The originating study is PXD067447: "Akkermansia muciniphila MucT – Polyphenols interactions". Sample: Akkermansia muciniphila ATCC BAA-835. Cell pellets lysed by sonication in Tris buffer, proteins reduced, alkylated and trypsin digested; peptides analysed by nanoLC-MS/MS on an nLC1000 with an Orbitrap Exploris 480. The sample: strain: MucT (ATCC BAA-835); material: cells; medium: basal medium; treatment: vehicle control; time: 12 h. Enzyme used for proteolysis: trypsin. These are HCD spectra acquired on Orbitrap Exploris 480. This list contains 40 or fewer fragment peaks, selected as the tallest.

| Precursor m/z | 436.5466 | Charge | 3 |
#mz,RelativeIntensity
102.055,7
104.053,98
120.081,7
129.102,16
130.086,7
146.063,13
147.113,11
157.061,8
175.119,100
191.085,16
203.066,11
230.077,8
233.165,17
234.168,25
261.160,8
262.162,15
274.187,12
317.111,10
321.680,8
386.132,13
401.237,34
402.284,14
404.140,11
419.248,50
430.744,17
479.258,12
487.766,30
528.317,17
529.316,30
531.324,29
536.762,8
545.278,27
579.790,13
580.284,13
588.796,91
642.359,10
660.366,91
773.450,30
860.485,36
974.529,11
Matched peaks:
y1 +R	175.119
y2 +V	274.187
y3 +K	402.284
y4 +E	531.324
y5 +E	660.366
y6 +I	773.450
y7 +S	860.485
y7++	430.744
y8 +N	974.529
y8++	487.766
y9++ +D	545.278
y10++ +S	588.796
y5-H2O	642.359
y5-H2O++	321.680
y8-NH3++	479.258
y9-NH3++	536.762
y10-H2O++	579.790
y10-NH3++	580.284
a2	191.085
int. SD	203.066
int. DN	230.077
int. SDN	317.111
int. SDNS	404.140
imm. E	102.055
imm. M	104.053
Ranking:
- MSDNSIEEKVR, 99%
Modified residues: none
Elemental formula: C52H90N16O21S
Matched intensity: 72%
Bonds covered: 10 of 10
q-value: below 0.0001
Source protein: Acyl carrier protein (acpP, B2UQS2)
Residues: 1-11
Taxon: Akkermansia muciniphila